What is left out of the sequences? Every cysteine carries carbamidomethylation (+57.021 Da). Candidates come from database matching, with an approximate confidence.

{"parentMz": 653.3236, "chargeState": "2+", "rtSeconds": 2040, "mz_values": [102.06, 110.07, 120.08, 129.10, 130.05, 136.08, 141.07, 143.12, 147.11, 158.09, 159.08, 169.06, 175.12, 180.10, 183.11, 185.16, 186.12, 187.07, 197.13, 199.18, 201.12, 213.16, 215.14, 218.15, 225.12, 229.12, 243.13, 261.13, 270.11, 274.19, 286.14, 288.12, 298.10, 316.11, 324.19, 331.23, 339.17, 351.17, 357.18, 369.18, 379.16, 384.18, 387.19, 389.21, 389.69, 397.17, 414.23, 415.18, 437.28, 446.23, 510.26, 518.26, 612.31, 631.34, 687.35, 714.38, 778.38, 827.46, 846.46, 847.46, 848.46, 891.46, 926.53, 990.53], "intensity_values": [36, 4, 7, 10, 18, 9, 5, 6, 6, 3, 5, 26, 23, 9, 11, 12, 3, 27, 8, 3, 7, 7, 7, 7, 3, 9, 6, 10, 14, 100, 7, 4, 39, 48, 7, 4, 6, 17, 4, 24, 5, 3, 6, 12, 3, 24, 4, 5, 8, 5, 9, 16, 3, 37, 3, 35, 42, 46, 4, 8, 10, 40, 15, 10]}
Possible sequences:
  EGEVLM[Oxidation]LEN[Deamidated]VR: confident, 99%
Modified residues: oxidation on M6 and deamidation on N9; Elemental formula: C54H92N14O21S; Calculated monoisotopic mass: 1304.6282 Da; Error: +3.4 ppm; Backbone bonds with an ion: 9 of 10; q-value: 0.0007; Protein match: Phosphoglycerate kinase (pgk, A3DBQ0); Position in protein: 112-122; Neutral mass: 1304.633 Da; Stretches of unproven order: E1-G2
Peak annotations:
102.06,a1
158.09,y1-NH3
159.08,a2
169.06,b2-H2O
175.12,y1
185.16,internal VL-CO
187.07,b2
201.12,internal EV-CO
213.16,internal VL
215.14,internal LE-CO
225.12,internal LE-H2O
229.12,internal EV
243.13,internal LE
261.13,internal LM[Oxidation]
274.19,y2
286.14,internal GEV
288.12,a3
298.10,b3-H2O
316.11,b3
387.19,a4
389.21,y3
389.69,y6^2
397.17,b4-H2O
414.23,y7-CH4SO^2
415.18,b4
446.23,y7^2
510.26,b5-H2O
518.26,y4
631.34,y5
714.38,y6-CH4SO
778.38,y6
827.46,y7-CH4SO
891.46,y7
926.53,y8-CH4SO
990.53,y8

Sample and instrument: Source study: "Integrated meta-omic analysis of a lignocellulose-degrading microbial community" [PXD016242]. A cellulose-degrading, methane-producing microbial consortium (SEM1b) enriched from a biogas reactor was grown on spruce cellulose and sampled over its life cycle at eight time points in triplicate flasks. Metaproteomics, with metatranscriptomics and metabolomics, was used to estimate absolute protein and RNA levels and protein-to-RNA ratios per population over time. Sample details: organism: SEM1b microbial consortium (Ruminiclostridium thermocellum, Coprothermobacter proteolyticus, Methanothermobacter thermautotrophicus and others); material: cells from culture; medium: spruce cellulose medium; time: 23 h. The protein sample was treated with trypsin for digestion. The peptide ions were fragmented by HCD; the mass spectrometer was Q Exactive.